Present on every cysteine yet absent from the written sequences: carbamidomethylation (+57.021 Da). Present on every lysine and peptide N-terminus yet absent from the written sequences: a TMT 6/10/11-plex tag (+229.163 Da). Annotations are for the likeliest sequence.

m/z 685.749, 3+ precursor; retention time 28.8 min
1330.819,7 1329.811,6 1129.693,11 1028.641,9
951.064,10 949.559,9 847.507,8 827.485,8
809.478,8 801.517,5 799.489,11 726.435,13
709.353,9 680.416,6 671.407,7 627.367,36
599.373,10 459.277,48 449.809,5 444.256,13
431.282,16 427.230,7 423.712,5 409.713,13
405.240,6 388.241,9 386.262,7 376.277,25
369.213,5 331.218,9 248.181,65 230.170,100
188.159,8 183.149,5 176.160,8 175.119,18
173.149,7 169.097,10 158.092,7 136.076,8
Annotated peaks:
m/z 175.119: y1+
m/z 444.256: y4+
m/z 801.517: y5+
m/z 1028.641: y7+
m/z 1129.693: y8+
m/z 1329.811: y10+
m/z 331.218: b1+
m/z 388.241: b2+
m/z 459.277: b3+
m/z 627.367: b5+
m/z 726.435: b6+
m/z 827.485: b7+
m/z 158.092: y1-NH3+
m/z 427.230: y4-NH3+
m/z 809.478: b7-H2O+
m/z 431.282: a3+
m/z 599.373: a5+
m/z 799.489: a7+
m/z 369.213: int(PAVT)
m/z 230.170: intact tag
m/z 1330.819: y10+ M+1
Sequence: TGAPAVTVTNLKPATR
Confidence: 0.99
Modified residues: only the fixed ones
Formula: C85[13C]8H161N23[15N]2O26
Calculated mass: 2054.2254 Da
Intensity explained: 62%
Bond coverage: 11 of 15
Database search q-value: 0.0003
Protein's organism: Rattus norvegicus
Observed mass: 2054.225 Da

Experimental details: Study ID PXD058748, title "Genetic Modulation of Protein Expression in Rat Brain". The sample was taken from Rattus norvegicus. Conditions of this sample: material: whole brain. Digested with trypsin. Instrument: Orbitrap Fusion; fragmentation: HCD.